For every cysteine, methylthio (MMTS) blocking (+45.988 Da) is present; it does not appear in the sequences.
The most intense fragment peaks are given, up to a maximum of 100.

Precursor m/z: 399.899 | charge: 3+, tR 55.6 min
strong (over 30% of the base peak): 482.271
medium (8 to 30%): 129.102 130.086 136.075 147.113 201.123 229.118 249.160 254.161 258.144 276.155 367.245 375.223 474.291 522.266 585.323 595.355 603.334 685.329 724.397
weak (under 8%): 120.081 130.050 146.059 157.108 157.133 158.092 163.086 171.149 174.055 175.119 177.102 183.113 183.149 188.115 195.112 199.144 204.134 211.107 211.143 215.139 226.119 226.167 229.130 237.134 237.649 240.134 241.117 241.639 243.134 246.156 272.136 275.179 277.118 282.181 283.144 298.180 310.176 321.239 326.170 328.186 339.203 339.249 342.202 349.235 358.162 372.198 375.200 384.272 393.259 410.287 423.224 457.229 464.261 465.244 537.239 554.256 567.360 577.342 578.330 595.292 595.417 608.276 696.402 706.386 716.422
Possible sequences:
1) RPLDLEVVEK | 0.99
Mods: none
Formula: C53H92N14O17
Backbone bonds with an ion: 8 of 9
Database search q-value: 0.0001
Protein match: RRM domain-containing protein (AXG93_203s1170, A0A176VK52)
Residues: 265-274
Species: Marchantia polymorpha
Precursor neutral mass: 1196.675 Da
Order not fixed by the main ion series: R1-P2
Identified fragments:
y1-H2O 129.102
y1-NH3 130.086
y1 147.113
int(VV-CO) 171.149
b3-H2O++ 175.119
int(PL-CO) 183.149
y3++ 188.115
int(VV) 199.144
int(LD-CO) 201.123
int(PL) 211.143
int(LE-CO) 215.139
a2 226.167
int(LD) 229.118
b2-NH3 237.134
y4++ 237.649
b4++ 241.639
int(LE) 243.134
b2 254.161
y2-H2O 258.144
y2 276.155
b5++ 298.180
int(EVV-H2O) 310.176
int(PLD) 326.170
int(EVV) 328.186
a3 339.249
int(LDL) 342.202
b3-H2O 349.235
int(DLE) 358.162
b3 367.245
y3 375.223
int(DLEV) 457.229
b4-H2O 464.261
b4-NH3 465.244
y4 474.291
b4 482.271
a5 567.360
b5-H2O 577.342
b5-NH3 578.330
y5-H2O 585.323
b5 595.355
y5 603.334
a6 696.402
b6-H2O 706.386
y6 716.422
b6 724.397

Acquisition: The biological material was derived from Marchantia polymorpha. Protein cleavage by trypsin. Acquisition: HCD on Orbitrap Exploris 480.